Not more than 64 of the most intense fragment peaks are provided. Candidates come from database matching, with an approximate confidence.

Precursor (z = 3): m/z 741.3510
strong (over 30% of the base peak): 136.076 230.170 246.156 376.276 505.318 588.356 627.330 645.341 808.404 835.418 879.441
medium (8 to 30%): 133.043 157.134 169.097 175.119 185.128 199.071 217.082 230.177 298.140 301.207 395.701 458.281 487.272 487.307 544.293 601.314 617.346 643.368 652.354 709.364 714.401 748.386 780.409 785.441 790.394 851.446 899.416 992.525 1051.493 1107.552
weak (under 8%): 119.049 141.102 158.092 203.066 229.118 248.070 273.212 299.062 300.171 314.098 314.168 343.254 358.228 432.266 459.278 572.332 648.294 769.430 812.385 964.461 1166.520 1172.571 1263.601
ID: [TMT6plex]-AGEGTYALDSESC[Carbamidomethyl]M[Oxidation]EK[TMT6plex] [very strong]
Modified residues: a TMT 6/10/11-plex tag on the N-terminus, carbamidomethylation on C13, oxidation on M14 and a TMT 6/10/11-plex tag on K16 | Formula: C86[13C]8H150N20[15N]2O35S2 | Calculated mass: 2221.0284 Da | Error: +1.2 ppm | Cleavages seen: 14 of 15 | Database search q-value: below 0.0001 | Protein's organism: Homo sapiens | Neutral mass: 2221.031 Da
What each peak is:
- 376.276: y1
- 505.318: y2
- 652.354: y3
- 812.385: y4
- 899.416: y5
- 301.207: b1
- 358.228: b2
- 487.272: b3
- 544.293: b4
- 645.341: b5
- 808.404: b6
- 879.441: b7
- 992.525: b8
- 1107.552: b9
- 487.307: y2-H2O
- 588.356: y3-CH4SO
- 748.386: y4-CH4SO
- 835.418: y5-CH4SO
- 964.461: y6-CH4SO
- 1051.493: y7-CH4SO
- 1166.520: y8-CH4SO
- 627.330: b5-H2O
- 790.394: b6-H2O
- 273.212: a1
- 459.278: a3
- 617.346: a5
- 780.409: a6
- 851.446: a7
- 157.134: AL-CO internal
- 185.128: AL internal
- 199.071: SE-H2O internal
- 203.066: DS internal
- 217.082: SE internal
- 229.118: LD internal
- 248.070: SC[Carbamidomethyl] internal
- 133.043: C(cam) immonium
- 136.076: Y immonium
- 230.170: whole tag

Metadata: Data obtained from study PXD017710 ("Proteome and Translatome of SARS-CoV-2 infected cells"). The sample comes from Homo sapiens. Recorded for this sample: run type: fraction series; material: cells; fraction: 2. The peptides come from proteins digested with trypsin. Run on Q Exactive HF, fragmented with HCD.